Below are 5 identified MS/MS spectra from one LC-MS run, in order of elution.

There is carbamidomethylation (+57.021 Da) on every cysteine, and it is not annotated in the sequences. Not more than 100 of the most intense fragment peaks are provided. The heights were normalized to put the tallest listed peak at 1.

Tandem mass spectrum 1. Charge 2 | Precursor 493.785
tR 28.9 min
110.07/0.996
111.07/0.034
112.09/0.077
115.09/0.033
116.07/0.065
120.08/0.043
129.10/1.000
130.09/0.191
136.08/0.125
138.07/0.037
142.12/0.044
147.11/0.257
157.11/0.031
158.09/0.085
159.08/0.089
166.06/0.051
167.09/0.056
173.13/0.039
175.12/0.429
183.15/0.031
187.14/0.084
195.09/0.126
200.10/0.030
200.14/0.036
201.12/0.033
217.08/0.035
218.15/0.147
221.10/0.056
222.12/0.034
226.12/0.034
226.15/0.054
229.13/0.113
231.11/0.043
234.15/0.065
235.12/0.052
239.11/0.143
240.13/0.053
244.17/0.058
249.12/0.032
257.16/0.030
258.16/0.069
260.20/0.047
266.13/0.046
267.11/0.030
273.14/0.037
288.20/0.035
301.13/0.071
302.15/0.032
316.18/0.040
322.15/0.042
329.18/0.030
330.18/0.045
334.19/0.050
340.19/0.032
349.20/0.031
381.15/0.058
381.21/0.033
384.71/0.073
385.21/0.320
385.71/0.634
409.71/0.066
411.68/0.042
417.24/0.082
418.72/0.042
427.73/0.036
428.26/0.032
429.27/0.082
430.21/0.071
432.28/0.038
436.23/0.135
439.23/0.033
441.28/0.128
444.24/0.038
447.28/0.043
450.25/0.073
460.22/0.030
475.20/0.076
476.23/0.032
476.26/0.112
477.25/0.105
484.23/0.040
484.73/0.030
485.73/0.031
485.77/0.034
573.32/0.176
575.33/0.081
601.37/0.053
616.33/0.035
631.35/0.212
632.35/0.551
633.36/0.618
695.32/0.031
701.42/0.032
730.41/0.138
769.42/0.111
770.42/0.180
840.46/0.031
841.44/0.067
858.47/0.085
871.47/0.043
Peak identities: 147.11 = y1 +K; 218.15 = y2 +A; 417.24 = y4 +AQ; 601.37 = y6 +AL; 730.41 = y7 +E; 858.47 = y8 +Q; 257.16 = b2 +KQ; 769.42 = b7; 385.21 = b7++; 840.46 = b8 +A; 129.10 = y1-H2O; 130.09 = y1-NH3; 200.14 = y2-H2O; 201.12 = y2-NH3; 329.18 = y3-NH3; 841.44 = y8-NH3; 240.13 = b2-NH3; 439.23 = b4-H2O
Sequence: KQEALAQAK, secure, 99%
Molecular formula: C42H75N13O14 | Theoretical neutral mass: 985.5556 Da | Share of listed intensity explained: 25% | Residues whose order the peaks leave open: A4-L5, A6-Q7

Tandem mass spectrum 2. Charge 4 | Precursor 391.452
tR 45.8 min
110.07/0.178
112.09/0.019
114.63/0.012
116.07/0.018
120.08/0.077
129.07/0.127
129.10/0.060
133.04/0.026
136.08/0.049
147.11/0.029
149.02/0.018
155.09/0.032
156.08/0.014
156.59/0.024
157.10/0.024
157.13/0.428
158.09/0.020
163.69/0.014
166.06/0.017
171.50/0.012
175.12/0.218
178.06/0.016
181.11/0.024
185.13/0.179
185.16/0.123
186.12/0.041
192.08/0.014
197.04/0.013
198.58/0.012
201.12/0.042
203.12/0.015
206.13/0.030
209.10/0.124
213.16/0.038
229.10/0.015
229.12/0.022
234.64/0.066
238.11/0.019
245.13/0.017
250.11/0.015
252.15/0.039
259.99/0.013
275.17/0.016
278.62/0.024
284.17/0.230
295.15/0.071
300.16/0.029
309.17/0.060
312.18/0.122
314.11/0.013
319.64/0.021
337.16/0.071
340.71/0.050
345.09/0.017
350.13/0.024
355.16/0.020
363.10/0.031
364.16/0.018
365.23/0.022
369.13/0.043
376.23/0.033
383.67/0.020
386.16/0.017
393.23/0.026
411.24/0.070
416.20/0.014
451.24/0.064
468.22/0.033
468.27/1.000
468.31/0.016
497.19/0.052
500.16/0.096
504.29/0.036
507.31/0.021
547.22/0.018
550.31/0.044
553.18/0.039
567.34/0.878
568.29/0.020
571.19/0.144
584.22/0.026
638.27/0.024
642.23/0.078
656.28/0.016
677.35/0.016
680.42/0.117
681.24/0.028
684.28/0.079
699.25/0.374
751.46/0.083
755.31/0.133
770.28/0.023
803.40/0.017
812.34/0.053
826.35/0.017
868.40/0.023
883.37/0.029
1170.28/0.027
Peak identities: 175.12 = y1 +R; 312.18 = y2 +H; 156.59 = y2++; 411.24 = y3 +V; 206.13 = y3++; 468.27 = y4 +G; 234.64 = y4++; 567.34 = y5 +V; 284.17 = y5++; 680.42 = y6 +I; 340.71 = y6++; 751.46 = y7 +A; 376.23 = y7++; 129.07 = b2 +GA; 337.16 = b4 +AH; 497.19 = b5 +C; 584.22 = b6 +S; 699.25 = b7 +D; 350.13 = b7++; 812.34 = b8 +I; 883.37 = b9 +A; 158.09 = y1-NH3; 295.15 = y2-NH3; 451.24 = y4-NH3; 550.31 = y5-NH3; 681.24 = b7-H2O; 309.17 = a4; 129.10 = VG-CO internal; 157.10 = VG internal; 157.13 = IA-CO internal; 181.11 = AH-CO internal; 185.13 = IA internal; 185.16 = IV-CO internal; 201.12 = DI-CO internal; 209.10 = AH internal; 213.16 = IV internal; 229.12 = DI internal; 300.16 = DIA internal; 345.09 = CSD-H2O internal; 363.10 = CSD internal; 369.13 = AHC internal; 393.23 = VGVH internal; 500.16 = HCSD internal; 110.07 = imm. H; 112.09 = imm. R-NH3; 133.04 = imm. C(cam)
Sequence: GAAHCSDIAIVGVHR, secure, 99%
Molecular formula: C65H107N23O20S | Theoretical neutral mass: 1561.7783 Da | Share of listed intensity explained: 79% | Residues whose order the peaks leave open: G1-A2, A3-H4

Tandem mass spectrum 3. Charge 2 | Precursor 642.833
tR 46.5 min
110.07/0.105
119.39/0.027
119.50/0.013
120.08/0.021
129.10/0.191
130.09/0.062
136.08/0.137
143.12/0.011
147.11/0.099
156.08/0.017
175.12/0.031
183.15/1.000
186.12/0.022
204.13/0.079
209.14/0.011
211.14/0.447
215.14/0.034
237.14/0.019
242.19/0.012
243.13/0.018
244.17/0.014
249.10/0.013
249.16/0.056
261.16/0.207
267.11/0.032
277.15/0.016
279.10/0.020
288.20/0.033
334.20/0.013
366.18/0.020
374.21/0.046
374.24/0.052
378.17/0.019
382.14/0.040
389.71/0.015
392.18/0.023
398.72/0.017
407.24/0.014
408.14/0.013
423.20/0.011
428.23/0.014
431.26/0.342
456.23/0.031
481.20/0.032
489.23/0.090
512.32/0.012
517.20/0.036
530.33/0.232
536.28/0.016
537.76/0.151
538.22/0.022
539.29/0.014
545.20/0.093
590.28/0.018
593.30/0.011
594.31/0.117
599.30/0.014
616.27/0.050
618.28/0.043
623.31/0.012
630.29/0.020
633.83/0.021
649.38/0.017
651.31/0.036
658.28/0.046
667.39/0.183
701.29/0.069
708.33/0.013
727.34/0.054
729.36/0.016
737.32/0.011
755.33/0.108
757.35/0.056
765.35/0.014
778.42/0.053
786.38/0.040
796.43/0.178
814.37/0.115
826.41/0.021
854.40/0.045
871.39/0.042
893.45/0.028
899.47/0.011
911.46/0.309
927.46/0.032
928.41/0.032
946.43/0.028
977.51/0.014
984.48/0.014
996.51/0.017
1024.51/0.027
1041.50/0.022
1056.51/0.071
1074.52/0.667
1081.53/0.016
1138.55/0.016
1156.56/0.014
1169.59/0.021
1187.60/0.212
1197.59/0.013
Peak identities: 147.11 = y1 +K; 204.13 = y2 +G; 261.16 = y3 +G; 374.24 = y4 +L; 431.26 = y5 +G; 530.33 = y6 +V; 667.39 = y7 +H; 334.20 = y7++; 796.43 = y8 +E; 398.72 = y8++; 911.46 = y9 +D; 456.23 = y9++; 1074.52 = y10 +Y; 537.76 = y10++; 1187.60 = y11 +L; 594.31 = y11++; 211.14 = b2 +PL; 374.21 = b3 +Y; 489.23 = b4 +D; 618.28 = b5 +E; 755.33 = b6 +H; 378.17 = b6++; 854.40 = b7 +V; 1024.51 = b9 +GL; 1081.53 = b10 +G; 1138.55 = b11 +G; 129.10 = y1-H2O; 130.09 = y1-NH3; 186.12 = y2-H2O; 778.42 = y8-H2O; 389.71 = y8-H2O++; 893.45 = y9-H2O; 1056.51 = y10-H2O; 1169.59 = y11-H2O; 737.32 = b6-H2O; 183.15 = a2; 590.28 = a5; 727.34 = a6; 826.41 = a7; 996.51 = a9; 633.83 = p-H2O++; 209.14 = HV-CO internal; 237.14 = HV internal; 249.10 = EH-H2O internal; 249.16 = LY-CO internal; 267.11 = EH internal; 277.15 = LY internal; 279.10 = YD internal; 366.18 = EHV internal; 382.14 = DEH internal; 392.18 = LYD internal; 407.24 = HVGL internal; 408.14 = YDE internal; 423.20 = EHVG internal; 481.20 = DEHV internal; 545.20 = YDEH internal; 110.07 = imm. H; 136.08 = imm. Y
Sequence: PLYDEHVGLGGK, secure, 99%
Molecular formula: C58H89N15O18 | Theoretical neutral mass: 1283.6510 Da | Share of listed intensity explained: 85% | Residues whose order the peaks leave open: none

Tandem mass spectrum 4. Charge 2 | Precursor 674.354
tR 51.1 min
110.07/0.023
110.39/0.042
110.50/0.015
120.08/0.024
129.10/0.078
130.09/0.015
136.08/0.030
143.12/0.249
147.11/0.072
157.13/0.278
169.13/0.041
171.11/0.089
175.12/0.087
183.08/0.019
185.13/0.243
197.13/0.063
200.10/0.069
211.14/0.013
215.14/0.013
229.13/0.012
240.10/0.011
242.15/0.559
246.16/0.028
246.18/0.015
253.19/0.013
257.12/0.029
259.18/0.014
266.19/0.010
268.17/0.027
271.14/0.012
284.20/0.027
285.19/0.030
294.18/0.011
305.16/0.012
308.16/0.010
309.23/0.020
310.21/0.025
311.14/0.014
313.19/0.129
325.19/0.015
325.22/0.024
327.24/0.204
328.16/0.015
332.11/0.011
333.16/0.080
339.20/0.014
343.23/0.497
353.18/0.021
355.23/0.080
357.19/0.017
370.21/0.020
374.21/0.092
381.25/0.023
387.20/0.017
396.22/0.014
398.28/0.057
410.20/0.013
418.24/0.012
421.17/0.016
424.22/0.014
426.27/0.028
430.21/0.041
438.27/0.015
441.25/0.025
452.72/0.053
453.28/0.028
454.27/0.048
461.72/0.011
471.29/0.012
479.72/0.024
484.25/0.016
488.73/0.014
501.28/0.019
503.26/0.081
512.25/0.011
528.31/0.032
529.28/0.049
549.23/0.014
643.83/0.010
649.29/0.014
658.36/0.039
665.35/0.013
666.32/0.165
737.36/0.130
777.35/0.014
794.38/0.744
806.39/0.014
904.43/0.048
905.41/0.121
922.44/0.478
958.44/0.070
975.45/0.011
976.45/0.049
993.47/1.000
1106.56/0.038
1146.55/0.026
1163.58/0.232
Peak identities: 175.12 = y1 +R; 246.16 = y2 +A; 374.21 = y3 +Q; 503.26 = y4 +E; 666.32 = y5 +Y; 737.36 = y6 +A; 794.38 = y7 +G; 922.44 = y8 +Q; 461.72 = y8++; 993.47 = y9 +A; 1106.56 = y10 +I; 1163.58 = y11 +G; 185.13 = b2 +AL; 242.15 = b3 +G; 355.23 = b4 +I; 426.27 = b5 +A; 229.13 = y2-NH3; 357.19 = y3-NH3; 649.29 = y5-NH3; 777.35 = y7-NH3; 904.43 = y8-H2O; 905.41 = y8-NH3; 452.72 = y8-H2O++; 976.45 = y9-NH3; 488.73 = y9-NH3++; 1146.55 = y11-NH3; 157.13 = a2; 327.24 = a4; 398.28 = a5; 665.35 = p-H2O++; 143.12 = LG-CO internal; 171.11 = LG internal; 200.10 = AQ internal; 257.12 = AQG internal; 284.20 = LGI internal; 313.19 = IAQ internal; 328.16 = AQGA internal; 370.21 = GIAQ internal; 421.17 = YEQ internal; 136.08 = imm. Y
Sequence: ALGIAQGAYEQAR, secure, 99%
Molecular formula: C58H94N18O19 | Theoretical neutral mass: 1346.6943 Da | Share of listed intensity explained: 75% | Residues whose order the peaks leave open: A1-L2

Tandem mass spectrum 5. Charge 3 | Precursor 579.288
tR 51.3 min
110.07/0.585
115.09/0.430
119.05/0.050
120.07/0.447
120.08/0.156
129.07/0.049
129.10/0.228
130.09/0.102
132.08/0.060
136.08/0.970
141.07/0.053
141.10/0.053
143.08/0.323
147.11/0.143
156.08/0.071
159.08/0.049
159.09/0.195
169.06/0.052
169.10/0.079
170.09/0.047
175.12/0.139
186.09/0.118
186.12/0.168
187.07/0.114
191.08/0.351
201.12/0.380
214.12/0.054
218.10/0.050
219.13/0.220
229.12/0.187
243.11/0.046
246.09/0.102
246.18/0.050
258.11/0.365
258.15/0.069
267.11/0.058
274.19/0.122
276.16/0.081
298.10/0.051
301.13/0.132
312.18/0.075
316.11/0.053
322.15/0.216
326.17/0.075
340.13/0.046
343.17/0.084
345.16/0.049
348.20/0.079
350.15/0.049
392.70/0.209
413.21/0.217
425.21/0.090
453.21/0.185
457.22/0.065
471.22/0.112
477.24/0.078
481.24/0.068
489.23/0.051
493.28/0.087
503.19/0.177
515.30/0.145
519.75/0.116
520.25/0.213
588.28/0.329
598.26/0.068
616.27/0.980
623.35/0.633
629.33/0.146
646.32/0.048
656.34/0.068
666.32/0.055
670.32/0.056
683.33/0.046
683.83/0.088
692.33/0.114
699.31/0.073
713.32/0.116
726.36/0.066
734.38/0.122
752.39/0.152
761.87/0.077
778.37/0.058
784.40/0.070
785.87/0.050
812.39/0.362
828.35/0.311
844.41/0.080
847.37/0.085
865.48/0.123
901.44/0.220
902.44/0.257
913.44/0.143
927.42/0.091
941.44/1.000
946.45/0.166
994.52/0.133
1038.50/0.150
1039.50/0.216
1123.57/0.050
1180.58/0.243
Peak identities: 147.11 = y1 +K; 276.16 = y2 +E; 413.21 = y3 +H; 623.35 = y5 +PL; 312.18 = y5++; 752.39 = y6 +E; 865.48 = y7 +L; 994.52 = y8 +E; 1123.57 = y9 +E; 1180.58 = y10 +G; 683.33 = y12++ +GQ; 143.08 = b2 +AA; 258.11 = b3 +D; 129.10 = y1-H2O; 130.09 = y1-NH3; 258.15 = y2-H2O; 734.38 = y6-H2O; 646.32 = y11-NH3++; 115.09 = a2; 243.11 = GQG internal; 298.10 = GEE-H2O internal; 316.11 = GEE internal; 348.20 = PLH internal; 477.24 = EPLH internal; 110.07 = imm. H
Sequence: AADLGQGEELEPLHEK, secure, 99%
Molecular formula: C74H118N20O28 | Theoretical neutral mass: 1734.8424 Da | Share of listed intensity explained: 27% | Residues whose order the peaks leave open: G5-Q6, P12-L13

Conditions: Proteolysis: trypsin. MS instrument: Orbitrap Exploris 480 | fragmentation: HCD.